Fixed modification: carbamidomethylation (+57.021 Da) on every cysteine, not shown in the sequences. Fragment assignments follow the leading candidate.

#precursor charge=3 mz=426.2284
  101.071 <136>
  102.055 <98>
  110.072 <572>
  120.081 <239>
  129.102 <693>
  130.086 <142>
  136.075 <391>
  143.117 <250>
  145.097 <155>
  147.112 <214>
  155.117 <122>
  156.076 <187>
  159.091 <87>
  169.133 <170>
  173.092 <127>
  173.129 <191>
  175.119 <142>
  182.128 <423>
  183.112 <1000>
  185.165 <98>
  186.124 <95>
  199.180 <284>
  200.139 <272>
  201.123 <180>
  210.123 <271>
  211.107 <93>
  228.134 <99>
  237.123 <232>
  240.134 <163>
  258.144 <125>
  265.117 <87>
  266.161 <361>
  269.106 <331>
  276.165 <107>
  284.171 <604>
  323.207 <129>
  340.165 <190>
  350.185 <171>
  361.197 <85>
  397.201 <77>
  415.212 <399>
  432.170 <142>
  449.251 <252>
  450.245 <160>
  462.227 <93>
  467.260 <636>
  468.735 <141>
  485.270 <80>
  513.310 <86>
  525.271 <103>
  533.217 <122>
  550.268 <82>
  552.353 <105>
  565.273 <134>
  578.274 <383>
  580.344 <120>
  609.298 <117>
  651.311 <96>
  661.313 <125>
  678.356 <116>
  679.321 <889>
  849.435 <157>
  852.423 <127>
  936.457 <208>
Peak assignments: 147.112 = y1 +K; 284.171 = y2 +H; 415.212 = y3 +M; 578.274 = y4 +Y; 679.321 = y5 +T; 340.165 = y5 2+; 936.457 = y8 +SGI; 468.735 = y8 2+; 525.271 = y9 2+ +L; 228.134 = b2 +QV; 485.270 = b5 +LSG; 129.102 = y1-H2O; 130.086 = y1-NH3; 266.161 = y2-H2O; 397.201 = y3-H2O; 661.313 = y5-H2O; 210.123 = b2-H2O; 211.107 = b2-NH3; 323.207 = b3-H2O; 467.260 = b5-H2O; 580.344 = b6-H2O; 101.071 = a1; 200.139 = a2; 173.129 = int. LS-CO; 183.112 = int. LS-H2O; 201.123 = int. LS; 237.123 = int. TY-CO; 240.134 = int. LSG-H2O; 258.144 = int. LSG; 265.117 = int. TY; 269.106 = int. MH; 432.170 = int. YMH; 533.217 = int. TYMH; 110.072 = imm H; 136.075 = imm Y
Interpretation: QVLSGITYMHK - secure, 99%
Modifications: none; Error: -0.9 ppm; Bonds covered: 8 of 10; Source protein: non-specific serine/threonine protein kinase (TGGT1_301440, S7UHK8); Position in protein: 157-167; Observed mass: 1275.663 Da; Residues whose order the peaks leave open: Q1-V2, S4-G5

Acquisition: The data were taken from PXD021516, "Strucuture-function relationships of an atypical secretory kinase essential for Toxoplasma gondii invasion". The sample was taken from Toxoplasma gondii GT1. The proteins were cleaved with trypsin. Instrument of acquisition: Q Exactive Plus.